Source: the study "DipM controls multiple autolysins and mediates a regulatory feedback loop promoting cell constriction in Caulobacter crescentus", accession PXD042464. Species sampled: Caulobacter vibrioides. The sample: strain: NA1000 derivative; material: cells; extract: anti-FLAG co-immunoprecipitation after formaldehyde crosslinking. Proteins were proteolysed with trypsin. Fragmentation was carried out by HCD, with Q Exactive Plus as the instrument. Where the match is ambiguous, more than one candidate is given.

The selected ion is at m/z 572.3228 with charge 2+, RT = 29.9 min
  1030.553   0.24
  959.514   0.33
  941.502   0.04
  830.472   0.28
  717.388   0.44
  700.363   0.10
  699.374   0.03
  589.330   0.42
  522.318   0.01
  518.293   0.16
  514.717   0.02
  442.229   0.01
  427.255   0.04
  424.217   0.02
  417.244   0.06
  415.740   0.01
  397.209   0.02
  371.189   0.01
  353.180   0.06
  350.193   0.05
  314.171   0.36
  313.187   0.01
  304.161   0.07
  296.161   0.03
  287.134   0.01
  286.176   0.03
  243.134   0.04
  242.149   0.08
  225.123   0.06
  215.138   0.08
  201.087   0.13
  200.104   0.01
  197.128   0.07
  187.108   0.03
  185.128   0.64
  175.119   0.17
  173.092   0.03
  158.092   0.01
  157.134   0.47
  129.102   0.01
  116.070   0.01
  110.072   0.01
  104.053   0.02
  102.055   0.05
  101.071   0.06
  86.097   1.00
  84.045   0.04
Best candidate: IAELQATIER
Probability correct: 0.99
Modifications: none | Formula: C49H86N14O17 | Calculated monoisotopic mass: 1142.6295 Da | Error: +1.3 ppm | From protein: Intermediate filament-like cell shape determinant creS (creS, A0A0H3CD98) | Measured neutral mass: 1142.631 Da | Order not fixed by the main ion series: none
Matched peaks:
  1030.553   0.24 <y9>
  959.514   0.33 <y8>
  941.502   0.04 <y8-18>
  830.472   0.28 <y7>
  717.388   0.44 <y6>
  700.363   0.10 <y6-17>
  699.374   0.03 <y6-18>
  589.330   0.42 <y5>
  522.318   0.01 <?>
  518.293   0.16 <y4>
  514.717   0.02 <?>
  442.229   0.01 <int. AELQ>
  427.255   0.04 <b4>
  424.217   0.02 <?>
  417.244   0.06 <y3>
  415.740   0.01 <y7^2+>
  397.209   0.02 <?>
  371.189   0.01 <int. ELQ>
  353.180   0.06 <int. ELQ-18>
  350.193   0.05 <y6-18^2+>
  314.171   0.36 <b3>
  313.187   0.01 <int. LQA>
  304.161   0.07 <y2>
  296.161   0.03 <b3-18>
  287.134   0.01 <y2-17>
  286.176   0.03 <a3>
  243.134   0.04 <int. EL>
  242.149   0.08 <int. LQ>
  225.123   0.06 <int. EL-18>
  215.138   0.08 <int. TI>
  201.087   0.13 <int. AE>
  200.104   0.01 <int. QA>
  197.128   0.07 <int. TI-18>
  187.108   0.03 <?>
  185.128   0.64 <b2>
  175.119   0.17 <y1>
  173.092   0.03 <int. AT>
  158.092   0.01 <y1-17>
  157.134   0.47 <a2>
  129.102   0.01 <?>
  116.070   0.01 <?>
  110.072   0.01 <?>
  104.053   0.02 <?>
  102.055   0.05 <imm E>
  101.071   0.06 <imm Q>
  86.097   1.00 <imm L/I>
  84.045   0.04 <imm E-18>